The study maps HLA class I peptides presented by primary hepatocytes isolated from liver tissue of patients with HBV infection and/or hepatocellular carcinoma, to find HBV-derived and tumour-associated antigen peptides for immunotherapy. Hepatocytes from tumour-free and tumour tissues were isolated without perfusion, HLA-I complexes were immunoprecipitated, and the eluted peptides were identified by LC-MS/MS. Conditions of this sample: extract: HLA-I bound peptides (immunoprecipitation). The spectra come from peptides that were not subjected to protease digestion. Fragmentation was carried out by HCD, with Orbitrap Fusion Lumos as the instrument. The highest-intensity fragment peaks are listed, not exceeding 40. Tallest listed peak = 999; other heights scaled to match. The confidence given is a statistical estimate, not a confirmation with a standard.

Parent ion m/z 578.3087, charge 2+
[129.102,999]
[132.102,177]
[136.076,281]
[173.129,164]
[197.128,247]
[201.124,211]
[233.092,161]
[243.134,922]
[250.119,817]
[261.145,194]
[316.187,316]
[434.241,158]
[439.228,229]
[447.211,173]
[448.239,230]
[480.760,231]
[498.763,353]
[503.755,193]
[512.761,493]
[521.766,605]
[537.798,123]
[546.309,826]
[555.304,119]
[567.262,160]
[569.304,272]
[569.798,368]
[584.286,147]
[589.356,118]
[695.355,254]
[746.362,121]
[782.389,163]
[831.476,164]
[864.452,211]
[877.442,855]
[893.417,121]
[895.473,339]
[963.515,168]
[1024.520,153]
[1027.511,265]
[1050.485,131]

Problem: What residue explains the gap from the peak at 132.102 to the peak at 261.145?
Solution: The gap equals 129.043 and corresponds to glutamate (E), which has a residue mass of 129.043.

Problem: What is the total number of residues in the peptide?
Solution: A total of 9 residues.

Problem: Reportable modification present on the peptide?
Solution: Yes. To report: oxidation on M3.

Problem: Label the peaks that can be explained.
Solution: 132.102: y1; 136.076: imm(Y); 173.129: internal SL-CO; 201.124: internal SL; 243.134: y2-H2O; 261.145: y2; 448.239: b7++; 503.755: b8-H2O++; 512.761: b8++; 546.309: prec-CH4SO++; 567.262: b4; 569.304: prec-H2O++; 569.798: prec-NH3++; 589.356: y5; 695.355: b5; 782.389: b6; 831.476: b7-CH4SO; 864.452: y7; 895.473: b7; 963.515: y8-CH4SO; 1024.520: b8; 1027.511: y8

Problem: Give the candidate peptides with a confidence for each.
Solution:
- KYM(+15.99)QKSLEL - very strong

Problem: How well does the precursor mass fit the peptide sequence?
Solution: Computed m/z 578.3075, giving +2.0 ppm error.

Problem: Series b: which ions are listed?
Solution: b4, b5, b6, b7 and b8.

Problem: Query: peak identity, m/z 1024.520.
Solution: What appears at m/z 1024.520 is b8, namely the first 8 residues (KYMQKSLE), charge 1+.